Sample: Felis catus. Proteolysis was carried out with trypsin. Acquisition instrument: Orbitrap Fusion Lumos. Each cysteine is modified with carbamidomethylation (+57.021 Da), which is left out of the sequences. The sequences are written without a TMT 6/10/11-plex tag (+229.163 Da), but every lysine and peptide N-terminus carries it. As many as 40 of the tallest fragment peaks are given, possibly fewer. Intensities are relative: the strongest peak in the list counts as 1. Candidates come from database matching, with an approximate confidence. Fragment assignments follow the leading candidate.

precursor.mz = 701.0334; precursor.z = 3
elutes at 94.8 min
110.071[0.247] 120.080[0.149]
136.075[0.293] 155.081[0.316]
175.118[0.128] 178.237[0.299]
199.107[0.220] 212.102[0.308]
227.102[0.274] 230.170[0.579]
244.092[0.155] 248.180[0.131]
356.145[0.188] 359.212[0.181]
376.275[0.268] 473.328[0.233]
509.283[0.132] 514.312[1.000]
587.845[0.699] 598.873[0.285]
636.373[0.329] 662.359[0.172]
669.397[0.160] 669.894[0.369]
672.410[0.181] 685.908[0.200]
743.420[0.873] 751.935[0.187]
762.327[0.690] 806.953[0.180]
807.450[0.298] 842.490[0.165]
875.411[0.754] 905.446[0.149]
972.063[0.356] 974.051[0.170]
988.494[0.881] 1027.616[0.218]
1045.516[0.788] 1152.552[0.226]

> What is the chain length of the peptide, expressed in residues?
14 residues.

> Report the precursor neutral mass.
Mass (neutral) 2100.078 Da, computed as (m/z − 1.00728) × 3.

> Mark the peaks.
120.08 is immonium F | 230.17 is cleaved tag | 244.09 is y2-H2O | 356.15 is int(PEE) | 359.21 is b1 | 514.31 is b5(2+) | 587.85 is b6(2+) | 636.37 is b7(2+) | 685.91 is b8(2+) | 743.42 is b9(2+) | 807.45 is b10(2+) | 1027.62 is b5

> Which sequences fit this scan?
EKPVDFPVDQPEEN - almost certain

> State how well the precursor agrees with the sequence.
m/z (calc) = 701.0333; error = +0.1 ppm.

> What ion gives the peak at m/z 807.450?
m/z: 807.450 | Ion: b10(2+) | Description: the first 10 residues (EKPVDFPVDQ), charge 2+

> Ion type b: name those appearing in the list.
b1, b5, b6, b7, b8, b9 and b10.

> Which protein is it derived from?
DBIRD complex subunit ZNF326 (ZNF326, A0ABI7Z316), residues 576 to 589.